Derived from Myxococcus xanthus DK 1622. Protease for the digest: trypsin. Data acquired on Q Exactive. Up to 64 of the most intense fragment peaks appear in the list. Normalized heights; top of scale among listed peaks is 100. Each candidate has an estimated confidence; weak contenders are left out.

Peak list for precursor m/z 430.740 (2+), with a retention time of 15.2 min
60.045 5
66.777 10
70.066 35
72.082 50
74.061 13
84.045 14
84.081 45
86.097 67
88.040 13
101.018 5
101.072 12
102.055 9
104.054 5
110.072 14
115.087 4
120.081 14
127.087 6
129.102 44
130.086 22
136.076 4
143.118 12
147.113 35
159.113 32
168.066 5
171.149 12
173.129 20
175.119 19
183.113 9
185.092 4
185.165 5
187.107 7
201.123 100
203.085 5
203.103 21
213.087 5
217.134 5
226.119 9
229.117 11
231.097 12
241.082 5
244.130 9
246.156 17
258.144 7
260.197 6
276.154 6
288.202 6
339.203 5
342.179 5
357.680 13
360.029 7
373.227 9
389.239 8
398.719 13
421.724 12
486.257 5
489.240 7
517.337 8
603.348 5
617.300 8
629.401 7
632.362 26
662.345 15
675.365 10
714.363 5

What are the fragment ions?
84.045 (Imm-E-H2O); 84.081 (Imm-K-NH3); 86.097 (Imm-L/I); 88.040 (a1); 102.055 (Imm-E); 129.102 (y1-H2O); 130.086 (y1-NH3); 147.113 (y1); 201.123 (a2); 229.117 (b2); 258.144 (y2-H2O); 276.154 (y2); 357.680 (b6^2); 373.227 (y6^2); 389.239 (y3); 486.257 (internal DKLE); 517.337 (y4); 632.362 (y5); 714.363 (b6)

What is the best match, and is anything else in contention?
DLDKLEK
Reliability: very strong
Lower-ranked matches: none

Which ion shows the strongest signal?
m/z 201.123, ion a2, the first 2 residues (DL), charge 1+, minus CO.